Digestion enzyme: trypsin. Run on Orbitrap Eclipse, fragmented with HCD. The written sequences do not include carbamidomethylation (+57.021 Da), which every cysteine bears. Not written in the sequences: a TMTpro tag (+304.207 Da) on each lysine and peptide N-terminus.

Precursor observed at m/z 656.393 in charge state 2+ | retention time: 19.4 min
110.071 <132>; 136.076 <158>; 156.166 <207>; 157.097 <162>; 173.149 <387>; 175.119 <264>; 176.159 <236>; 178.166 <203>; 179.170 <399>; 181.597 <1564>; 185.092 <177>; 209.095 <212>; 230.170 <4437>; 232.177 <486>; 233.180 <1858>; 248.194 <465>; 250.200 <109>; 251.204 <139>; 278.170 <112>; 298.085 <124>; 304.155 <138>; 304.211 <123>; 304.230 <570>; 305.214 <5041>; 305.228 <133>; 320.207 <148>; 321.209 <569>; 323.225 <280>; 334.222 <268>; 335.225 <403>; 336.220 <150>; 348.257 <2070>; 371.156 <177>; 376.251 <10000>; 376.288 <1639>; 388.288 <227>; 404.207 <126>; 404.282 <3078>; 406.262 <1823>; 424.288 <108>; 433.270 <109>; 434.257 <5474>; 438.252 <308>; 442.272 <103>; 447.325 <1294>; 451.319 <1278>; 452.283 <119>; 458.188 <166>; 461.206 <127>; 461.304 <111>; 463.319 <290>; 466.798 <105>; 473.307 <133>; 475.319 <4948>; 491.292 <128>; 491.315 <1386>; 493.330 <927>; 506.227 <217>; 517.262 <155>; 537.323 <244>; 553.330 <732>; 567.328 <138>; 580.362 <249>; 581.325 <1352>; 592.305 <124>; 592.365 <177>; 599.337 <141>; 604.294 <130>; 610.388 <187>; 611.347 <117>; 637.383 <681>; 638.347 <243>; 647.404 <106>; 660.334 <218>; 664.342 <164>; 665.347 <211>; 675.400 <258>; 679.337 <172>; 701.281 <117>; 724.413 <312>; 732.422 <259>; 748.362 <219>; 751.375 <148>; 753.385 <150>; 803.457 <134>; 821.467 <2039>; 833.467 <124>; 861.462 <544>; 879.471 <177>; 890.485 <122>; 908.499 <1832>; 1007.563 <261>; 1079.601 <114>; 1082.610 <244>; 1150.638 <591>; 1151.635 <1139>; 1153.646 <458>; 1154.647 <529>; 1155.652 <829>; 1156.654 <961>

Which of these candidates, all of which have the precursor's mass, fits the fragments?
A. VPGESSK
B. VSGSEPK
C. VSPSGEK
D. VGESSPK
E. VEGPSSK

Answer: C, VSPSGEK.

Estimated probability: 0.99
Ions assigned: 305.21 is whole tag | 376.29 is a1 | 404.28 is b1 | 451.32 is y1 | 463.32 is a2 | 473.31 is b2-H2O | 491.32 is b2 | 580.36 is y2 | 637.38 is y3 | 647.40 is a4 | 675.40 is b4 | 724.41 is y4 | 732.42 is b5 | 803.46 is y5-H2O | 821.47 is y5 | 833.47 is a6 | 861.46 is b6 | 890.49 is y6-H2O | 908.50 is y6